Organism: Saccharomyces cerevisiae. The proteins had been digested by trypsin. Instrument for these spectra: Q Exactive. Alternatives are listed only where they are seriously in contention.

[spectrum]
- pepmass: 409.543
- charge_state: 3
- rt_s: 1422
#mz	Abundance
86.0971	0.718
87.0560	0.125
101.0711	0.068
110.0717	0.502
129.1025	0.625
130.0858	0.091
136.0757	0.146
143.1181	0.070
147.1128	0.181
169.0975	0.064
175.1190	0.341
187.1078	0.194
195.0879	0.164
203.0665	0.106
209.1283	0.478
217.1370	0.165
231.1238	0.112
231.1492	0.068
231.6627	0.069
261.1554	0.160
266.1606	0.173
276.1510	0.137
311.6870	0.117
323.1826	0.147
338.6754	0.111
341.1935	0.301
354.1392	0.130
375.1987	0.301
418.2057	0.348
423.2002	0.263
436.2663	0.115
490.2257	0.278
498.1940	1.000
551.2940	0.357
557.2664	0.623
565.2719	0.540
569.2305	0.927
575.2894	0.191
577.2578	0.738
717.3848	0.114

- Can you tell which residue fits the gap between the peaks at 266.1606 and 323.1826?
  The spacing comes out at 57.0220. That corresponds to glycine (G), residue mass 57.0215.

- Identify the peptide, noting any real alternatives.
  KHGIDVSDNNK
Estimated probability: 99%

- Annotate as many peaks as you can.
  - immonium L/I, 86.0971
- immonium N, 87.0560
- immonium H, 110.0717
- y1-18, 129.1025
- y1-17, 130.0858
- y1, 147.1128
- y2, 261.1554
- b2, 266.1606
- b5^2+, 276.1510
- b3, 323.1826
- y3, 375.1987
- b8-17^2+, 418.2057
- int HGID, 423.2002
- b4, 436.2663
- y4, 490.2257
- b5, 551.2940
- y5, 577.2578

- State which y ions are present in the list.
  y1, y2, y3, y4 and y5.

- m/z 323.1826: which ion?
  m/z 323.1826 is b3: the first 3 residues (KHG), charge 1+.